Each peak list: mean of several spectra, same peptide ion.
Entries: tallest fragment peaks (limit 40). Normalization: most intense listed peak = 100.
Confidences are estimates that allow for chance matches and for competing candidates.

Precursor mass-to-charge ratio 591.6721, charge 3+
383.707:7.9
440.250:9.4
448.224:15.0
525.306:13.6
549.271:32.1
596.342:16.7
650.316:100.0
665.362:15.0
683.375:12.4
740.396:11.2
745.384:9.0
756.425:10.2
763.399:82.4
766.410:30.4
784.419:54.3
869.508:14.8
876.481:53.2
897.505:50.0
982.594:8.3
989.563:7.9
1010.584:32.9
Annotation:
y3 +WSR 448.224
y4 +T 549.271
y5 +T 650.316
y6 +I 763.399
y7 +L 876.481
y8 +L 989.563
b5 525.306
b6 +A 596.342
b7 +S 683.375
b8 +T 784.419
b9 +L 897.505
b10 +L 1010.584
b14 2+ 756.425
y6-H2O 745.384
b7-H2O 665.362
b8-H2O 766.410
b8-H2O 2+ 383.707
b9-H2O 2+ 440.250
a9 869.508
a10 982.594
Possible sequences:
#1 ARPSLASTLLITTWSR [99%]
Molecular formula: C79H133N23O23
Calculated mass: 1771.9945 Da
Matched intensity: 98%
Backbone bonds with an ion: 10 of 15
Order not fixed by the main ion series: A1-L5, S15-R16

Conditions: Organism: Zea mays. The fragments were produced by CID.